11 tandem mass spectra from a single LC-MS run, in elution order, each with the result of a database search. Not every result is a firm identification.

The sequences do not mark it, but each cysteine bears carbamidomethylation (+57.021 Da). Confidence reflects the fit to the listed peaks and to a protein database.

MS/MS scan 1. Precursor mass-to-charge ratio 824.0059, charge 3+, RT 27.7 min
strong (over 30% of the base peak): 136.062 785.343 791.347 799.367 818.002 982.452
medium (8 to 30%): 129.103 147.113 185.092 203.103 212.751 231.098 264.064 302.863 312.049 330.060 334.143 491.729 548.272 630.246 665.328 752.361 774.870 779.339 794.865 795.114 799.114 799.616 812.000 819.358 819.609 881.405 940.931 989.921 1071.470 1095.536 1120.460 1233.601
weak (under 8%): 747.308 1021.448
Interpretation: ETTCS[Phospho]KESNEELTESCETKK (55%); else ETTCSKES[Phospho]NEELTESCETKK (35%)
Labelled peaks (best match): precursor-H2O+++ (818.002); precursor-H3PO4+++ (791.347); y8 (982.452); y7 (881.405); y6 (752.361); y1-H2O (129.103); y9 (1095.536); y9++ (548.272); b2 (231.098); y8++ (491.729); a2 (203.103); y18++ (1120.460); y1 (147.113); y16++ (989.921); y16-H3PO4++ (940.931); y18-H3PO4++ (1071.470); y5 (665.328); y18+++ (747.308)

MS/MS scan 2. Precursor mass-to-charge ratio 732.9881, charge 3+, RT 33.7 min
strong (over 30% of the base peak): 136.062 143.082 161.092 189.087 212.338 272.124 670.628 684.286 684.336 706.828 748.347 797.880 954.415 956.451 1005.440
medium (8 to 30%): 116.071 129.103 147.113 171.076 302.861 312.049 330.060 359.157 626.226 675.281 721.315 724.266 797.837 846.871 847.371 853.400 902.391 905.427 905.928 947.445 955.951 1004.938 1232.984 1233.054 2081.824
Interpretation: STTSQVT[Phospho]PAEEKDGHSPMSK (85%)
Labelled peaks: y13++ (706.828); y14-H3PO4++ (748.347); y15-H3PO4++ (797.880); b2 (189.087); b3-H2O (272.124); y17++ (954.415); a2 (161.092); y18-H3PO4++ 13C (956.451); y18++ 13C (1005.440); y1-H2O (129.103); y17-H3PO4++ 13C (905.928); b2-H2O (171.076); y18++ (1004.938); y15++ 13C (847.371); y18-H3PO4++ (955.951); b4-H2O (359.157); y16-NH3++ (902.391); y1 (147.113); y17-H3PO4++ (905.427); y15++ (846.871)

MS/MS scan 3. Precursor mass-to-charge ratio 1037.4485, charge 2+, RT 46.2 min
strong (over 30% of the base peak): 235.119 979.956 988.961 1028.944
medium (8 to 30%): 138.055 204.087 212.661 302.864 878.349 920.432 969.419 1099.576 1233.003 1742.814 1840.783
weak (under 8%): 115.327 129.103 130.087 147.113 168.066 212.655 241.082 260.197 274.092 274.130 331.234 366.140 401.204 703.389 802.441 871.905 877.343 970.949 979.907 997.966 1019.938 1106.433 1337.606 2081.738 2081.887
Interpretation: HPGGGESDAS[Phospho]PEAGSGGGGVALK (80%); else HPGGGES[Phospho]DASPEAGSGGGGVALK (5%)
Labelled peaks (best match): precursor-NH3++ (1028.944); b2 (235.119); y13 (1099.576); b10-H3PO4 (877.343); y10 (802.441); b3-H2O (274.130); y3 (331.234); y2 (260.197); y1-H2O (129.103); y1 (147.113); y15 (1337.606); y1-NH3 (130.087)

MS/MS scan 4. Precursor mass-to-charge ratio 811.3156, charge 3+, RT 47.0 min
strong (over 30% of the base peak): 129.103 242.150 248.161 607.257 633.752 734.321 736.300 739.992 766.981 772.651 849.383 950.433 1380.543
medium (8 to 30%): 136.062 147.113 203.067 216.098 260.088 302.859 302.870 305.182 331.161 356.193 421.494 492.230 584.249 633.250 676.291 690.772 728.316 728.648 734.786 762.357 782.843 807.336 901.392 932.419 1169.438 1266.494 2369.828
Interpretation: SDGVKES[Phospho]SES[Phospho]TNTTIEDEDTK (30%); else SDGVKESS[Phospho]ES[Phospho]TNTTIEDEDTK (25%); else SDGVKES[Phospho]SEST[Phospho]NTTIEDEDTK (15%); else SDGVKESS[Phospho]EST[Phospho]NTTIEDEDTK (15%)
Labelled peaks (best match): y6 (736.300); y2 (248.161); y7 (849.383); y1-H2O (129.103); y8 (950.433); y5 (607.257); y1 (147.113); y8-H2O (932.419); b3 (260.088); b11-H3PO4 (1169.438); b9-H3PO4 (901.392); y4 (492.230); b2 (203.067)

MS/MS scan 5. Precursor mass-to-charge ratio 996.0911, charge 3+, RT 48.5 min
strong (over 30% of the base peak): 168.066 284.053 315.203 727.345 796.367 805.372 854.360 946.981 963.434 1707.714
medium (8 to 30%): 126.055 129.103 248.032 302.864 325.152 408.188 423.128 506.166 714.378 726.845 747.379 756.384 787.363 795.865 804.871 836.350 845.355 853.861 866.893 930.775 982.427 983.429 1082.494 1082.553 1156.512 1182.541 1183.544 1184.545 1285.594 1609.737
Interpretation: KAEGAATEEEGT[Phospho]PKES[Phospho]EPQAAAEPAEAK (45%); else KAEGAAT[Phospho]EEEGTPKES[Phospho]EPQAAAEPAEAK (15%)
Labelled peaks (best match): precursor-H3PO4+++ (963.434); y16++ (866.893); y1-H2O (129.103); y11 (1082.553); b12-H3PO4 (1156.512)

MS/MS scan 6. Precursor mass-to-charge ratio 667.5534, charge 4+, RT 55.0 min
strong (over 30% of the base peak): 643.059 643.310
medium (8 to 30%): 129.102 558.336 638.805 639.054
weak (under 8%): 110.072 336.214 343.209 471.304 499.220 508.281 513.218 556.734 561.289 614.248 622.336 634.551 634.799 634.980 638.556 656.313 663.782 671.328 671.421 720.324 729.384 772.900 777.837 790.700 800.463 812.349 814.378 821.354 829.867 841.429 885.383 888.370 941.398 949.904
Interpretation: KANDESNEHSDVIDSQELSKVS[Phospho]R (95%)
Labelled peaks: precursor-H3PO4++++ 13C (643.310); precursor-H3PO4++++ (643.059); y5-H3PO4 (558.336); b14++ (777.837); y14-H3PO4++ (772.900); b17++ (949.904); b12++ (663.782); y6-H3PO4 (671.421); y9-H3PO4++ (508.281); imm(H) (110.072); b8 (888.370); b11++ (614.248); b13++ (720.324); y3-H3PO4 (343.209); y4-H3PO4 (471.304); b9++ (513.218); y7-H3PO4 (800.463); b15++ (821.354); y6-H3PO4++ (336.214); y13-H3PO4++ (729.384); b16++ (885.383); y11-H3PO4++ (622.336); b15-H2O++ (812.349); y15-H3PO4++ (841.429); b17-NH3++ (941.398); y11++ (671.328); b10++ (556.734); y5 (656.313)

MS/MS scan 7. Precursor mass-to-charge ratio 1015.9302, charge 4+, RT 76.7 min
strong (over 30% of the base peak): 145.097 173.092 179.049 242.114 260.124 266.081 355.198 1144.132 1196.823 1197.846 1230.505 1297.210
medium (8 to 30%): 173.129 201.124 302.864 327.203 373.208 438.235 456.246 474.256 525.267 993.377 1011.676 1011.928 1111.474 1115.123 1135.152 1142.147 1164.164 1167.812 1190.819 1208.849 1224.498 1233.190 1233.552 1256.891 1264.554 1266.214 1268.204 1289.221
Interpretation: TASLTSAS[Phospho]SVDGSRPQACTHSESSEGLGQVNHTM[Oxidation]EVSC (10%); else TASLTSASS[Phospho]VDGSRPQACTHSESSEGLGQVNHTM[Oxidation]EVSC (10%); else TASLTSASSVDGSRPQACTHS[Phospho]ESSEGLGQVNHTM[Oxidation]EVSC (5%); else TASLTSASSVDGS[Phospho]RPQACTHSESSEGLGQVNHTM[Oxidation]EVSC (5%)
Labelled peaks (best match): y2 (266.081); b2 (173.092); a2 (145.097); y1 (179.049); b3 (260.124); b3-H2O (242.114); b4-H2O (355.198); internal-SL-CO (173.129); precursor-NH3++++ 13C (1011.928); internal-SL (201.124); b5-H2O (456.246); precursor-NH3++++ (1011.676); b4 (373.208); y8 (993.377); b5 (474.256)

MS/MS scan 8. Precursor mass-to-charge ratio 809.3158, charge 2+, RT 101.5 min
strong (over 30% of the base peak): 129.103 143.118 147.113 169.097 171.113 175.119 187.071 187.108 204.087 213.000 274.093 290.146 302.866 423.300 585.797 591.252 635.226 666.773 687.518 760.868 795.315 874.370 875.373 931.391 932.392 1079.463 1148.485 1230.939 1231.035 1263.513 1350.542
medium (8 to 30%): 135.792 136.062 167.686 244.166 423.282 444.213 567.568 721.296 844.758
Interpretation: AVSDS[Phospho]FGPGEWDDR (65%); else AVS[Phospho]DSFGPGEWDDR (20%)
Labelled peaks (best match): b2 (171.113); a2 (143.118); y8 (931.391); y7 (874.370); y4 (591.252); y2 (290.146); y1 (175.119)

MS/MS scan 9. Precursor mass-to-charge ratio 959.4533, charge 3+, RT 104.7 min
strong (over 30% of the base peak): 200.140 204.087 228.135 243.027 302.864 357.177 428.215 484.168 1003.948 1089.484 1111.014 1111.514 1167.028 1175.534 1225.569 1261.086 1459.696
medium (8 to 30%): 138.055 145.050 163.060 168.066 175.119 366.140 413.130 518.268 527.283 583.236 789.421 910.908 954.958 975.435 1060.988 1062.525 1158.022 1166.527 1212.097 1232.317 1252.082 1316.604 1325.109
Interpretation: NLEAVETLGSTSTICS[Phospho]DKTGTLTQNR (35%); else NLEAVETLGSTSTICSDKT[Phospho]GTLTQNR (25%); else NLEAVETLGSTST[Phospho]ICSDKTGTLTQNR (10%); else NLEAVETLGSTS[Phospho]TICSDKTGTLTQNR (10%)
Labelled peaks (best match): b2 (228.135); a2 (200.140); b3 (357.177); b4 (428.215); y18++ (1003.948); y20++ 13C (1111.514); y21++ (1175.534); y21-NH3++ (1167.028); y20++ (1111.014); y21-H2O++ (1166.527); y24++ (1325.109); y7 (789.421); b5 (527.283); y24-NH3++ (1316.604); y4 (518.268); y17++ (975.435); y18-H3PO4++ (954.958); y1 (175.119); y23-NH3++ (1252.082)

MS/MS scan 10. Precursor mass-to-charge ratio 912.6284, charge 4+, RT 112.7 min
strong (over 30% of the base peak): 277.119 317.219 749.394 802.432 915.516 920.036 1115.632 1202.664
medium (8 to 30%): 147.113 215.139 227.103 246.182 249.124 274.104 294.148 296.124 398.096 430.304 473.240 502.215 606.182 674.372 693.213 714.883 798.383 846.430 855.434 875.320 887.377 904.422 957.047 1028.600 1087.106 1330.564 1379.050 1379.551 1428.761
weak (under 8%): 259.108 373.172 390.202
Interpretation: EFITGDVEPTDAES[Phospho]EWHSENEEEEKLAGDM[Oxidation]K (25%); else EFITGDVEPTDAESEWHS[Phospho]ENEEEEKLAGDM[Oxidation]K (25%); else EFITGDVEPT[Phospho]DAESEWHSENEEEEKLAGDM[Oxidation]K (10%)
Labelled peaks (best match): b2 (277.119); y23++ 13C (1379.551); a2 (249.124); y1 (147.113); y2 (294.148); b4-H2O (473.240); y23++ (1379.050); b2-H2O (259.108); b3 (390.202)

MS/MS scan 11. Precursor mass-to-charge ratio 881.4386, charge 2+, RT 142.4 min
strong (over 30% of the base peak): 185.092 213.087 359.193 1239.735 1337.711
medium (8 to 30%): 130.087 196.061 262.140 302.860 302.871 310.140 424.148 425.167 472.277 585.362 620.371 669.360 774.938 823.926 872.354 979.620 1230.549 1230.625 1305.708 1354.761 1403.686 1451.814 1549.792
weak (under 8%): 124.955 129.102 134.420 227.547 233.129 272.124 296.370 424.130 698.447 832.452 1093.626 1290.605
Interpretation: DPPDPYVS[Phospho]LLLLPDK (99%)
Labelled peaks: y3 (359.193); b2 (213.087); a2 (185.092); y11-H3PO4 (1239.735); y11 (1337.711); b4 (425.167); b3 (310.140); y13 (1549.792); y14-H3PO4++ (774.938); y13-H3PO4 (1451.814); y14++ (823.926); y4 (472.277); y11++ (669.360); y5 (585.362); y11-H3PO4++ (620.371); b12-H3PO4 (1305.708); y9-H3PO4 (979.620); b12 (1403.686); y12-H3PO4 (1354.761); y2 (262.140); y1-NH3 (130.087); y6 (698.447); y1-H2O (129.102); precursor-H3PO4++ (832.452); b11 (1290.605)

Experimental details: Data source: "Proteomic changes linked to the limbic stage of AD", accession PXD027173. Taxon: Homo sapiens. Cryostat sections lysed in SDS/DTT, alkylated, ethanol precipitated; lysines chemically acetylated with NAS-d3 for global/acetylome, or Fe(III)-IMAC phosphopeptide enrichment; tryptic digestion; nanoLC C18 on Q Exactive HF-X, top20 or top15 DDA. Recorded for this sample: material: brain tissue, entorhinal cortex; clinical group: Alzheimer's disease (Braak stage III-IV); extract: Fe(III)-IMAC phosphopeptide enrichment. Proteins were proteolysed with trypsin. The method of fragmentation was HCD.